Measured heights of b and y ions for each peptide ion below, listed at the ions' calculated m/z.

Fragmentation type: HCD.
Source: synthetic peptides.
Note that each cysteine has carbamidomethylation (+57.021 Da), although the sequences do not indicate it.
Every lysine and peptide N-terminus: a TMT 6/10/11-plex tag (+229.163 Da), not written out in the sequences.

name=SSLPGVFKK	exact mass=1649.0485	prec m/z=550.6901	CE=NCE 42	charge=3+
mass,int,assignment
317.202,25,b(1)
367.270,4,y(2) 2+
376.276,31,y(1)
404.234,72,b(2)
440.805,13,y(3) 2+
517.318,64,b(3)
518.850,6,y(5) 2+
567.376,100,y(6) 2+
623.918,8,y(7) 2+
637.897,5,b(8) 2+
667.434,7,y(8) 2+
671.393,21,b(5)
733.534,7,y(2)
770.461,14,b(6)
880.602,12,y(3)
917.529,6,b(7)
1036.692,6,y(5)
1133.745,21,y(6)

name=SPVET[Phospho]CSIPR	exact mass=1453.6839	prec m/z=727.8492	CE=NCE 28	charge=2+
mass,int,assignment
175.119,26,y(1)
272.172,100,y(2)
317.202,88,b(1)
385.256,17,y(3)
472.288,14,y(4)
632.318,52,y(5)
642.366,30,b(4)
1138.496,19,y(9)
1183.527,12,b(8)

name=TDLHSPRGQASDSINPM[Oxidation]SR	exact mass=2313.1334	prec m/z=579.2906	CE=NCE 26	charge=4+
mass,int,assignment
253.623,26,y(4) 2+
262.151,2,y(2)
310.645,21,y(5) 2+
348.698,9,b(4) 2+
367.187,3,y(6) 2+
392.214,11,b(5) 2+
409.186,2,y(3)
410.703,2,y(7) 2+
431.568,2,b(10) 3+
446.245,29,b(2)
460.579,8,b(11) 3+
498.921,30,b(12) 3+
506.239,83,y(4)
527.932,73,b(13) 3+
565.627,10,b(14) 3+
585.945,4,y(16) 3+
603.641,48,b(15) 3+
611.331,2,b(9) 2+
620.282,78,y(5)
623.639,27,y(17) 3+
646.849,4,b(10) 2+
690.365,5,b(11) 2+
733.366,7,y(6)
747.879,30,b(12) 2+
766.368,8,y(14) 2+
791.395,100,b(13) 2+
809.884,14,y(15) 2+
820.398,5,y(7)
847.937,42,b(14) 2+
904.958,15,b(15) 2+
935.425,2,y(8)

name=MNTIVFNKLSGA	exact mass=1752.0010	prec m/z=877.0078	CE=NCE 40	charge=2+
mass,int,assignment
147.076,21,y(2)
361.211,52,b(1)
475.254,52,b(2)
576.301,100,b(3)
689.385,94,b(4)
703.915,31,b(8) 2+
704.450,31,y(5)
760.457,21,b(9) 2+
788.454,75,b(5)
803.973,7,b(10) 2+
818.493,25,y(6)
832.484,5,b(11) 2+
935.522,27,b(6)
965.562,35,y(7)
1049.565,20,b(7)
1064.630,24,y(8)
1177.714,8,y(9)
1278.762,7,y(10)
1392.805,6,y(11)

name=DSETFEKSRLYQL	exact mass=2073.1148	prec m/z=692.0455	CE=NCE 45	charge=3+
mass,int,assignment
132.102,17,y(1)
260.160,6,y(2)
345.197,100,b(1)
432.229,35,b(2)
561.272,63,b(3)
568.853,6,y(7) 2+
648.348,19,b(7) 2+
662.319,43,b(4)
691.864,11,b(8) 2+
779.441,7,y(6)
809.388,20,b(5)
865.470,6,y(12) 2+
938.430,18,b(6)

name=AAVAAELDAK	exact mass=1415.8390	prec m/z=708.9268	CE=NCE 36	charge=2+
mass,int,assignment
301.207,37,b(1)
372.244,62,b(2)
376.276,27,y(1)
447.313,100,y(2)
471.313,56,b(3)
542.350,35,b(4)
562.340,20,y(3)
613.387,24,b(5)
675.424,19,y(4)
742.430,31,b(6)
804.466,13,y(5)
855.514,9,b(7)
875.504,17,y(6)
946.541,23,y(7)
970.541,32,b(8)
1041.578,6,b(9)
1045.609,9,y(8)
1116.646,10,y(9)

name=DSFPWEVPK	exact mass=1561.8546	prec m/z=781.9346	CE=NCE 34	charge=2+
mass,int,assignment
345.197,15,b(1)
376.276,7,y(1)
432.229,22,b(2)
473.328,100,y(2)
492.789,2,y(6) 2+
566.324,1,y(7) 2+
572.397,17,y(3)
579.298,46,b(3)
676.350,5,b(4)
701.440,7,y(4)
862.430,6,b(5)
887.519,4,y(5)
984.572,28,y(6)
991.472,27,b(6)
1090.541,20,b(7)
1131.640,3,y(7)
1218.672,3,y(8)

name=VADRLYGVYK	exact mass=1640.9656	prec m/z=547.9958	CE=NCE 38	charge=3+
mass,int,assignment
329.239,8,b(1)
336.206,13,b(4) 2+
376.276,21,y(1)
400.276,6,b(2)
474.279,1,b(6) 2+
502.790,3,b(7) 2+
515.303,19,b(3)
539.339,100,y(2)
552.324,3,b(8) 2+
564.342,18,y(7) 2+
633.856,3,b(9) 2+
638.407,7,y(3)
657.374,12,y(9) 2+
695.429,22,y(4)
858.492,9,y(5)
971.576,5,y(6)
1004.573,1,b(7)

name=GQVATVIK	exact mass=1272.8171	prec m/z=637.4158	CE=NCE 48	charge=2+
mass,int,assignment
287.192,46,b(1)
376.276,51,y(1)
415.250,100,b(2)
430.294,4,y(6) 2+
489.360,23,y(2)
514.319,48,b(3)
585.356,48,b(4)
588.428,8,y(3)
686.403,43,b(5)
689.476,7,y(4)
760.513,6,y(5)
785.472,8,b(6)

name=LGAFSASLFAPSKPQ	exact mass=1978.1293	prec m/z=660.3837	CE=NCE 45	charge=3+
mass,int,assignment
147.076,41,y(1)
244.129,96,y(2)
343.254,26,b(1)
344.713,7,y(4) 2+
393.240,9,y(5) 2+
400.276,30,b(2)
471.313,89,b(3)
601.387,13,y(3)
618.381,91,b(4)
688.419,40,y(4)
705.413,69,b(5)
776.450,62,b(6)
785.472,60,y(5)
856.509,11,y(6)
863.482,100,b(7)
976.567,13,b(8)

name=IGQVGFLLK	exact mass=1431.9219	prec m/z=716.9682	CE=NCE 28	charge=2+
mass,int,assignment
343.254,73,b(1)
376.276,100,y(1)
400.276,16,b(2)
489.360,44,y(2)
528.334,46,b(3)
602.444,36,y(3)
627.403,81,b(4)
684.424,21,b(5)
806.534,90,y(5)
831.493,27,b(6)
905.602,37,y(6)
944.577,31,b(7)
1057.661,32,b(8)
1090.682,64,y(8)

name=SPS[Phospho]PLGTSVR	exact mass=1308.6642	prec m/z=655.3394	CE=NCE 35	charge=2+
mass,int,assignment
175.119,70,y(1)
274.187,5,y(2)
317.202,100,b(1)
361.219,6,y(3)
414.255,4,b(2)
462.267,7,y(4)
519.289,18,y(5)
581.253,4,b(3)
632.373,4,y(6)
729.425,92,y(7)
791.390,5,b(5)
848.412,3,b(6)
993.477,4,y(9)
1135.560,2,b(9)

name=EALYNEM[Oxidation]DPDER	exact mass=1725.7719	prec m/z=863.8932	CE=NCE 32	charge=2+
mass,int,assignment
175.119,14,y(1)
304.162,81,y(2)
359.213,13,b(1)
430.250,12,b(2)
516.241,100,y(4)
543.334,17,b(3)
631.268,2,y(5)
706.397,12,b(4)
778.304,2,y(6)
820.440,7,b(5)
949.483,10,b(6)
1021.389,2,y(8)
1096.518,2,b(7)
1184.452,2,y(9)
1211.545,22,b(8)
1297.536,1,y(10)
1368.574,2,y(11)
1423.625,7,b(10)
1552.667,1,b(11)